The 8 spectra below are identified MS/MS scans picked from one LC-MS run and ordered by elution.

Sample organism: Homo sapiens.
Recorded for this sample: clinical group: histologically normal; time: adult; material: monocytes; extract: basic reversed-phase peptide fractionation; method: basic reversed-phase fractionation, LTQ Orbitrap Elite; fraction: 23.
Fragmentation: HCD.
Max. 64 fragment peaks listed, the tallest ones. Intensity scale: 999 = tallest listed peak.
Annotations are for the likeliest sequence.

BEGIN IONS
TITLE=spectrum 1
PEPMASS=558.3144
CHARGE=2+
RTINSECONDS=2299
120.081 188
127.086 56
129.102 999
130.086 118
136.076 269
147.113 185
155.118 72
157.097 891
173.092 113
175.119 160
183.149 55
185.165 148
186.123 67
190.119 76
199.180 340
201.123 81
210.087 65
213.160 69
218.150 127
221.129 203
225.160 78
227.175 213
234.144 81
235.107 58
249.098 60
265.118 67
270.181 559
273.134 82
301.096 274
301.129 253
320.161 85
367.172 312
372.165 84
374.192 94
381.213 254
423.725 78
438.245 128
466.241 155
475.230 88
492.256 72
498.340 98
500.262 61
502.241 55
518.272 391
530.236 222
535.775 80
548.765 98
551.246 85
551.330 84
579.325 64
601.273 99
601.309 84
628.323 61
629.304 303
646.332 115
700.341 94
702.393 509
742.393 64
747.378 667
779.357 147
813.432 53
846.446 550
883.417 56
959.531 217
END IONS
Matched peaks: a1 = 129.102 | y1-17 = 130.086 | imm Y = 136.076 | y1 = 147.113 | b1 = 157.097 | LV-28 internal = 185.165 | y2-17 = 201.123 | LV internal = 213.160 | y2 = 218.150 | YA internal = 235.107 | b2 = 270.181 | HY-28 internal = 273.134 | HY internal = 301.129 | TQH internal = 367.172 | HYA internal = 372.165 | y6(2+) = 374.192 | y3 = 381.213 | y7(2+) = 423.725 | VTQH internal = 466.241 | y4-18 = 500.262 | y4 = 518.272 | TQHY internal = 530.236 | y5-17 = 629.304 | y5 = 646.332 | y6 = 747.378 | y7 = 846.446 | y8 = 959.531
Match: (+43.01)-LLVTQHYAK (confidence 99%)
PTMs: carbamylation on the N-terminus
Calculated mass: 1114.6135 Da
Source protein: Tyrosine-protein kinase SYK (SYK, P43405)
Neutral mass: 1114.614 Da
Stretches of unproven order: none

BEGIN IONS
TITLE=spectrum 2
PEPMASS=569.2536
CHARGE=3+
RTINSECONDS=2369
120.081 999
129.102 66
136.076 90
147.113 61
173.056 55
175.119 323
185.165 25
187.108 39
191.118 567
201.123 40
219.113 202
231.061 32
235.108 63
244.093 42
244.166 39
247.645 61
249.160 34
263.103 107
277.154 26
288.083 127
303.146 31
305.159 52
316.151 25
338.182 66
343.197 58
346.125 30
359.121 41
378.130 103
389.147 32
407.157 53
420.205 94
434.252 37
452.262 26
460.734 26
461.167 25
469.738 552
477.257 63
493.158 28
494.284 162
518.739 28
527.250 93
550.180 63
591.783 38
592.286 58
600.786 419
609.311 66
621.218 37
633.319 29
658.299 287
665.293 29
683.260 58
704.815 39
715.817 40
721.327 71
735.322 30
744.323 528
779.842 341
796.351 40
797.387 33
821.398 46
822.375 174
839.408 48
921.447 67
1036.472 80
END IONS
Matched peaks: imm F = 120.081 | imm Y = 136.076 | GD internal = 173.056 | y1 = 175.119 | a2 = 191.118 | VT internal = 201.123 | b2 = 219.113 | DD internal = 231.061 | DF-28 internal = 235.108 | AGD internal = 244.093 | y3(2+) = 247.645 | DF internal = 263.103 | GDD internal = 288.083 | y4(2+) = 305.159 | DVT internal = 316.151 | TED internal = 346.125 | AGDD internal = 359.121 | DDF internal = 378.130 | y6(2+) = 420.205 | y7-18(2+) = 460.734 | y7(2+) = 469.738 | y3-17 = 477.257 | DDFD internal = 493.158 | y3 = 494.284 | y8-17(2+) = 518.739 | y8(2+) = 527.250 | y9-18(2+) = 591.783 | y4-17 = 592.286 | y9(2+) = 600.786 | y4 = 609.311 | y10(2+) = 658.299 | y11(2+) = 715.817 | y5-17 = 721.327 | y12-18(2+) = 735.322 | y12(2+) = 744.323 | y13(2+) = 779.842 | y6-18 = 821.398 | y6-17 = 822.375 | y6 = 839.408 | y7-17 = 921.447 | y8-17 = 1036.472
Match: FAGDDFDVTEDYRR (confidence 99%)
PTMs: none
Calculated mass: 1704.7380 Da
Source protein: Ribosome production factor 2 homolog (RPF2, Q9H7B2)
Neutral mass: 1704.739 Da
Stretches of unproven order: T9-E10, Y12-R13

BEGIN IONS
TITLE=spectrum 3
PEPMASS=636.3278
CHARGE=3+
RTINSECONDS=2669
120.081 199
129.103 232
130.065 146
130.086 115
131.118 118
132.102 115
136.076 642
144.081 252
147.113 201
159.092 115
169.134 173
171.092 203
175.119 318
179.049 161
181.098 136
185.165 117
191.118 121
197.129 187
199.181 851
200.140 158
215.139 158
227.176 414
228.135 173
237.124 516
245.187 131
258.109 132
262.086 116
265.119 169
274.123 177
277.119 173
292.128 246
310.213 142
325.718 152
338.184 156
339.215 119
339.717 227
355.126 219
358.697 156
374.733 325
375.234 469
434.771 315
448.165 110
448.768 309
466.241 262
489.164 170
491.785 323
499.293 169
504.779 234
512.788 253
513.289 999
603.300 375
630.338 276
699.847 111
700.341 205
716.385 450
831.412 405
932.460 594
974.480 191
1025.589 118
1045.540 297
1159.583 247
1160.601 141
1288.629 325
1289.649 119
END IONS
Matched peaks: imm Y = 136.076 | y1 = 175.119 | a2 = 199.181 | b2 = 227.176 | b3-18 = 310.213 | y2 = 338.184 | y5(2+) = 358.697 | y3 = 466.241 | y4 = 603.300 | y11-18(2+) = 699.847 | y11-17(2+) = 700.341 | y5 = 716.385 | y6 = 831.412 | y7 = 932.460 | y8 = 1045.540 | y9 = 1159.583 | y10 = 1288.629
Match: ILTYQENLTDLHQYR (confidence 99%)
PTMs: none
Calculated mass: 1905.9585 Da
Source protein: Inositol polyphosphate-4-phosphatase type I A (INPP4A, Q96PE3)
Neutral mass: 1905.962 Da
Stretches of unproven order: T3-Q5

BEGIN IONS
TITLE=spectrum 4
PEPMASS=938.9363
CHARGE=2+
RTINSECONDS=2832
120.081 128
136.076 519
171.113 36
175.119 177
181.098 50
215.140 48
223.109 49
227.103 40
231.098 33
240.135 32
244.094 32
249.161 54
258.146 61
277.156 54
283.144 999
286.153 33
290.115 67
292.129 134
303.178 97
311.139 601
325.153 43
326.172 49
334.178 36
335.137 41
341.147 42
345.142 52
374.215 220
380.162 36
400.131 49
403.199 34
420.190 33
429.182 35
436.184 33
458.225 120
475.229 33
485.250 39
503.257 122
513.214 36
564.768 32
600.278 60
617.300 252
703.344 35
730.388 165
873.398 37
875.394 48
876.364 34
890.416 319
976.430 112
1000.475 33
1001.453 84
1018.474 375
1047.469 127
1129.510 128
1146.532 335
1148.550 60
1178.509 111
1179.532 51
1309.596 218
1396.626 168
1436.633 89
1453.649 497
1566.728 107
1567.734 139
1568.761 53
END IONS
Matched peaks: imm F = 120.081 | imm Y = 136.076 | IG internal = 171.113 | y1 = 175.119 | IGS-18 internal = 240.135 | NE internal = 244.094 | YI-28 internal = 249.161 | IGS internal = 258.146 | YI internal = 277.156 | a2 = 283.144 | y2-17 = 286.153 | YQ internal = 292.129 | y2 = 303.178 | b2 = 311.139 | YIG internal = 334.178 | y3 = 374.215 | YQQ internal = 420.190 | GSYQ internal = 436.184 | y4-18 = 485.250 | y4 = 503.257 | y9-18(2+) = 564.768 | y5-17 = 600.278 | y5 = 617.300 | y6 = 730.388 | y7 = 890.416 | y8-17 = 1001.453 | y8 = 1018.474 | y9-17 = 1129.510 | y9 = 1146.532 | y10 = 1309.596 | y11 = 1396.626 | y12-17 = 1436.633 | y12 = 1453.649 | y13 = 1566.728 | y13 iso1 = 1567.734
Match: FYIGSYQQC(+57.02)INEAQR (confidence 99%)
PTMs: carbamidomethylation on C9
Calculated mass: 1875.8574 Da
Source protein: Coatomer subunit epsilon (COPE, O14579)
Neutral mass: 1875.858 Da
Stretches of unproven order: F1-Y2

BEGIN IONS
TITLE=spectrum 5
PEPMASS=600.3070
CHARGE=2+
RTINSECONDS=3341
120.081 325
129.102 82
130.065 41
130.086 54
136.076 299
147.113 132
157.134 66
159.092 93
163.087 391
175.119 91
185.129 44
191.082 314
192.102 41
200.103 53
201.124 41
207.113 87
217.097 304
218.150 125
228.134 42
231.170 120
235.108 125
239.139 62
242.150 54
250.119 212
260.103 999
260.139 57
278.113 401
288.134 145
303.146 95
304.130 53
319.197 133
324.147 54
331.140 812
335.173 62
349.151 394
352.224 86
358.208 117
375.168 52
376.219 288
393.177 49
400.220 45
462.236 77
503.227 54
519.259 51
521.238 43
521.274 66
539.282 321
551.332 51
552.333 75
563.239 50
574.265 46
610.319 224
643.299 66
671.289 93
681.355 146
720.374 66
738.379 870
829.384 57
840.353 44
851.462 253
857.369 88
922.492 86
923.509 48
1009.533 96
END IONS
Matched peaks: imm F = 120.081 | y1-18 = 129.102 | y1-17 = 130.086 | imm Y = 136.076 | y1 = 147.113 | AL-28 internal = 157.134 | a1 = 163.087 | AL internal = 185.129 | b1 = 191.082 | GAA internal = 200.103 | y2-17 = 201.124 | AY-28 internal = 207.113 | y2 = 218.150 | AY internal = 235.108 | ALG internal = 242.150 | a2 = 250.119 | b2-18 = 260.103 | b2 = 278.113 | y3 = 319.197 | b3-18 = 331.140 | b3 = 349.151 | y4-18 = 358.208 | y4 = 376.219 | AYGT internal = 393.177 | b4 = 462.236 | b5 = 519.259 | y5-18 = 521.274 | y5 = 539.282 | y6 = 610.319 | y7 = 681.355 | y8-18 = 720.374 | y8 = 738.379 | y9 = 851.462 | y10 = 922.492 | y11 = 1009.533
Match: (+43.01)-FSALGAAYGTAK (confidence 99%)
PTMs: carbamylation on the N-terminus
Calculated mass: 1198.5982 Da
Source protein: V-type proton ATPase 16 kDa proteolipid subunit c (ATP6V0C, P27449)
Neutral mass: 1198.599 Da
Stretches of unproven order: none

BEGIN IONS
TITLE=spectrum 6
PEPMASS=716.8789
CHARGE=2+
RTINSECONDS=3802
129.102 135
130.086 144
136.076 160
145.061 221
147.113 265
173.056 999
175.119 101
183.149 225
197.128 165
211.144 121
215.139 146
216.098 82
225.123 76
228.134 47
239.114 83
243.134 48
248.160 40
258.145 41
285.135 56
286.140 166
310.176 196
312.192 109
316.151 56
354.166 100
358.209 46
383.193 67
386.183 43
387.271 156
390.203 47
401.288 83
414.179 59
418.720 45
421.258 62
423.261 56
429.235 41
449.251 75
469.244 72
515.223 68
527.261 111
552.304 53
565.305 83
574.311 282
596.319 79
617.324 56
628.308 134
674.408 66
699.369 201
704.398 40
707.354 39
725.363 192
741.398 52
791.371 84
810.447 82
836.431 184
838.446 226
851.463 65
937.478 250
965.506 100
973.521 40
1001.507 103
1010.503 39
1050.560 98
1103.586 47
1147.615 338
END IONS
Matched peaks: y1-18 = 129.102 | y1-17 = 130.086 | imm Y = 136.076 | a1 = 145.061 | y1 = 147.113 | b1 = 173.056 | LP-28 internal = 183.149 | LT-18 internal = 197.128 | LP internal = 211.144 | LT internal = 215.139 | EL-18 internal = 225.123 | TH internal = 239.114 | EL internal = 243.134 | a2 = 258.145 | HF internal = 285.135 | b2 = 286.140 | y2 = 310.176 | PLT internal = 312.192 | b3 = 383.193 | THF internal = 386.183 | FEL internal = 390.203 | HFE internal = 414.179 | y6(2+) = 418.720 | y3 = 423.261 | PLTH internal = 449.251 | y7(2+) = 469.244 | THFE internal = 515.223 | HFEL internal = 527.261 | y4 = 552.304 | y9-18(2+) = 565.305 | y9(2+) = 574.311 | PLTHF internal = 596.319 | y5 = 699.369 | PLTHFE internal = 725.363 | y6 = 836.431 | y7 = 937.478 | b8 = 1010.503 | y8 = 1050.560 | y9 = 1147.615
Match: (+43.01)-ELPLTHFELYK (confidence 99%)
PTMs: carbamylation on the N-terminus
Calculated mass: 1431.7398 Da
Source protein: 26S proteasome regulatory subunit 6B (PSMC4, P43686)
Neutral mass: 1431.743 Da
Stretches of unproven order: none

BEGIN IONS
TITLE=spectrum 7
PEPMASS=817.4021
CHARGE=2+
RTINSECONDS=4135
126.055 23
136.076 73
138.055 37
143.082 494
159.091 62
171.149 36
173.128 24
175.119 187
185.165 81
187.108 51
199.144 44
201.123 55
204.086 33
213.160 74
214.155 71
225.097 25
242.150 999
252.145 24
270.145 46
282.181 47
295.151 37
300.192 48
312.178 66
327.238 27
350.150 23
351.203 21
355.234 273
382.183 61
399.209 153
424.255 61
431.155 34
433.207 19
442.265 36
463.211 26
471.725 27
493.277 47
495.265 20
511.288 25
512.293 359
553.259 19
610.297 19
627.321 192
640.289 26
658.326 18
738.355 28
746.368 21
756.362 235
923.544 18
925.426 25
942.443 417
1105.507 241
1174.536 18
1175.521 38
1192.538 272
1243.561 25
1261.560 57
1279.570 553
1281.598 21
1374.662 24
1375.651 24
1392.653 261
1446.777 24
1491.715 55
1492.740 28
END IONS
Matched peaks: imm Y = 136.076 | b1 = 143.082 | imm W = 159.091 | LS-28 internal = 173.128 | y1 = 175.119 | VL-28 internal = 185.165 | LS internal = 201.123 | VL internal = 213.160 | a2 = 214.155 | SH internal = 225.097 | b2 = 242.150 | VLS-18 internal = 282.181 | y2-17 = 295.151 | VLS internal = 300.192 | y2 = 312.178 | a3 = 327.238 | YW internal = 350.150 | b3 = 355.234 | y3-17 = 382.183 | y3 = 399.209 | b4-18 = 424.255 | WED internal = 431.155 | b4 = 442.265 | y7-17(2+) = 463.211 | y7(2+) = 471.725 | y4-17 = 495.265 | b5-18 = 511.288 | y4 = 512.293 | y8(2+) = 553.259 | y5-17 = 610.297 | y5 = 627.321 | y10(2+) = 640.289 | y6-18 = 738.355 | y12(2+) = 746.368 | y6 = 756.362 | y7 = 942.443 | y8 = 1105.507 | y9-18 = 1174.536 | y9-17 = 1175.521 | y9 = 1192.538 | y10-18 = 1261.560 | y10 = 1279.570 | y11 = 1392.653 | y12 = 1491.715
Match: (+43.01)-VVLSSYWEDISHR (confidence 99%)
PTMs: carbamylation on the N-terminus
Calculated mass: 1632.7896 Da
Source protein: Dysferlin (DYSF, O75923)
Neutral mass: 1632.790 Da
Stretches of unproven order: none

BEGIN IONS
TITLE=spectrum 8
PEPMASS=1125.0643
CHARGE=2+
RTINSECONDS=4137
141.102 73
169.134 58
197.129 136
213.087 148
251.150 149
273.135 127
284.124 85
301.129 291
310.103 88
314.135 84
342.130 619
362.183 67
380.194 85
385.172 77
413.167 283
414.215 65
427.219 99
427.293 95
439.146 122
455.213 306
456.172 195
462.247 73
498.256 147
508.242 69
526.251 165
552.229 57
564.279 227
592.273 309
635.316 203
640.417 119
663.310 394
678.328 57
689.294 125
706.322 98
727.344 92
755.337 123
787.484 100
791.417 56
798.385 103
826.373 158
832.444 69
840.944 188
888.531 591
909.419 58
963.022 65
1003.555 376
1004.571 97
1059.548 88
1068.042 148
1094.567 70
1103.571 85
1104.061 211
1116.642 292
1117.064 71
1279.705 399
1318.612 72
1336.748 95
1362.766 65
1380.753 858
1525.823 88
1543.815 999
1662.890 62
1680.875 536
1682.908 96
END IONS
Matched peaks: PV-28 internal = 169.134 | PV internal = 197.129 | PD internal = 213.087 | LH internal = 251.150 | HY-28 internal = 273.135 | HY internal = 301.129 | PDE internal = 342.130 | ELH-18 internal = 362.183 | ELH internal = 380.194 | LHY internal = 414.215 | y4 = 427.293 | PDEL internal = 455.213 | b4 = 456.172 | TFGR internal = 462.247 | PDELH internal = 592.273 | y6 = 640.417 | b6 = 706.322 | PDELHY internal = 755.337 | y7 = 787.484 | y14(2+) = 840.944 | y8 = 888.531 | y9 = 1003.555 | y18(2+) = 1068.042 | y10 = 1116.642 | y11 = 1279.705 | y12 = 1380.753 | y13 = 1543.815 | y14 = 1680.875
Match: (+43.01)-APDELHYTYLDTFGRPVIV (confidence 99%)
PTMs: carbamylation on the N-terminus
Calculated mass: 2248.1164 Da
Source protein: Dolichyl-diphosphooligosaccharide--protein glycosyltransferase subunit 1 (RPN1, P04843)
Neutral mass: 2248.114 Da
Stretches of unproven order: P2-E4, G14-R15, P16-V19